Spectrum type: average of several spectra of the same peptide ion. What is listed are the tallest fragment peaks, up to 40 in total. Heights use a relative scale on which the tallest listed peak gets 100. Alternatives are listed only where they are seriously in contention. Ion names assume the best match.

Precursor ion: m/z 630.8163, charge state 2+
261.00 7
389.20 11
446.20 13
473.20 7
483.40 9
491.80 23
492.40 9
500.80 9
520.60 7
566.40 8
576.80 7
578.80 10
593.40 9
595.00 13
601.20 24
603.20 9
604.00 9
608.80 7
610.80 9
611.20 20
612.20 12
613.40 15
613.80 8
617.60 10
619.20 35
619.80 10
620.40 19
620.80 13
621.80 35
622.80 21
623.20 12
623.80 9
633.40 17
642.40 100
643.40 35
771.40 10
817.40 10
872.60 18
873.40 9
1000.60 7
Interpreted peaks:
261.00 b2
389.20 b3
446.20 y4
473.20 b4-NH3
500.80 y9(2+)
601.20 b5-H2O
619.20 b5
621.80 precursor-H2O(2+)
642.40 y6
643.40 y6 13C
771.40 y7
872.60 y8
873.40 y8 13C
1000.60 y9
Match: MEQTEPVTVAR (99%)
Matched intensity: 51%

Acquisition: organism=Danio rerio. Fragmentation was carried out by CID. Fragment tolerance: 0.5 m/z.